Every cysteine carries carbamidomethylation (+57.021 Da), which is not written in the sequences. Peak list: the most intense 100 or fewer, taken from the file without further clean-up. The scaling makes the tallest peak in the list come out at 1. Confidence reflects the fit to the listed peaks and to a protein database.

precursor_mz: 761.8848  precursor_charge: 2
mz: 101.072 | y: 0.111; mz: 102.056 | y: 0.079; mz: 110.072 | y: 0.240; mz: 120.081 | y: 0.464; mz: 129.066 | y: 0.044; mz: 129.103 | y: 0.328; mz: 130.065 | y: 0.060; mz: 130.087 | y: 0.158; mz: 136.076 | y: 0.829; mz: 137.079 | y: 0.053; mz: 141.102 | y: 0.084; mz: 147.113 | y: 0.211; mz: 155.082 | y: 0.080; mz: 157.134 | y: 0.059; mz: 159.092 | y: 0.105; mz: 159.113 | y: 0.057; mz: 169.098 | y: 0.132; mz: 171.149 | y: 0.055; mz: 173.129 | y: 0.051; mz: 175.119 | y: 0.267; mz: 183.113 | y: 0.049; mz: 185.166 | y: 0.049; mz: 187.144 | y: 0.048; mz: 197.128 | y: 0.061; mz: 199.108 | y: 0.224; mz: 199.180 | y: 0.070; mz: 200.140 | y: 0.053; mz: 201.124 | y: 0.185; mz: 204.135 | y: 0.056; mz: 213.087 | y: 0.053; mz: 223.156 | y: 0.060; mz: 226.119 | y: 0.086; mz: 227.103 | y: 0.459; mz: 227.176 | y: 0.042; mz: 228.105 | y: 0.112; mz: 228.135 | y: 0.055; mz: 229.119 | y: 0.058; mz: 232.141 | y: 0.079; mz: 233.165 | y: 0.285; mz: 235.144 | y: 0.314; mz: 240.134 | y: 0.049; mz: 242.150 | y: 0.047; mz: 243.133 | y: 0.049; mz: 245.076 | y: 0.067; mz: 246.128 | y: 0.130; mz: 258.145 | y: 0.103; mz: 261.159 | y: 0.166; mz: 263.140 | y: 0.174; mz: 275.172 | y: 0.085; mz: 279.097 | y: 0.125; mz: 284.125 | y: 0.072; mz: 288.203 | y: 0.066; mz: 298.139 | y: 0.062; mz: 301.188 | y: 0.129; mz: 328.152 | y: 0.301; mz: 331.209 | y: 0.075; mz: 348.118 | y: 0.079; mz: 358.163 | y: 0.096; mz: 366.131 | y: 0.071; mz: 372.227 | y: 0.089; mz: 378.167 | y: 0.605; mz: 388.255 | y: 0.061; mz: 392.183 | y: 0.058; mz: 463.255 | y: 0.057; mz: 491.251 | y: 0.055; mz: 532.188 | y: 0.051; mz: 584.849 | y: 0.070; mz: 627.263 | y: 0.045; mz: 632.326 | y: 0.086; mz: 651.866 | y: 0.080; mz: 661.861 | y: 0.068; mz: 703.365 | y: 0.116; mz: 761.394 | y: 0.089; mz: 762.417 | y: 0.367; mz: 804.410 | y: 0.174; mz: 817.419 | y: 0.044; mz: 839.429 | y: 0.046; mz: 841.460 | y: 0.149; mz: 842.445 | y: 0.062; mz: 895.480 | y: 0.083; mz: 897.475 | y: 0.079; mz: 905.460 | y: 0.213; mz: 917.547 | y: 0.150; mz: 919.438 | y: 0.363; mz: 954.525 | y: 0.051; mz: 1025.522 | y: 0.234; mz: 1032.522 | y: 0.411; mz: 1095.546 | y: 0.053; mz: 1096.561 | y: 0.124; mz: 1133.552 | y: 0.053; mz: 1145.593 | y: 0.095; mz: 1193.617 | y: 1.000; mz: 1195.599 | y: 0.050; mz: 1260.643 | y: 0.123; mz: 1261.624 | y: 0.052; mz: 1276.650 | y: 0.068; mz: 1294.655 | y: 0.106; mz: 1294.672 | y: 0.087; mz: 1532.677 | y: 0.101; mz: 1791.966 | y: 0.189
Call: VYDILDTADEIQK
Certainty: 99%
Modifications: none; Monoisotopic mass: 1521.7563 Da; Explained intensity: 34%; Bonds covered: 10 of 12; Protein match: ABC transporter, putative (Tb11.03.0540, Q387J7); Organism: Trypanosoma brucei; Measured neutral mass: 1521.755 Da
Annotated peaks: 101.07 immonium Q, 102.06 immonium E, 129.10 y(1)-H2O+, 130.09 y(1)-NH3+, 136.08 immonium Y, 137.08 immonium Y isotope, 147.11 y(1)+, 235.14 a(2)+, 258.15 y(2)-NH3+, 263.14 b(2)+, 275.17 y(2)+, 358.16 internal DEI, 378.17 b(3)+, 388.26 y(3)+, 392.18 internal YDI, 463.26 a(4)+, 491.25 b(4)+, 632.33 y(5)+, 703.37 y(6)+, 804.41 y(7)+, 919.44 y(8)+, 1032.52 y(9)+, 1260.64 y(11)+

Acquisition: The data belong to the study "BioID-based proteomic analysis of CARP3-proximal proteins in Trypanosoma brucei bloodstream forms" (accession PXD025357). The sample was sourced from Trypanosoma brucei. Digestion: trypsin. Acquisition was done on Q Exactive. Processing: isotope clusters collapsed and converted to charge 1; other peaks left as measured.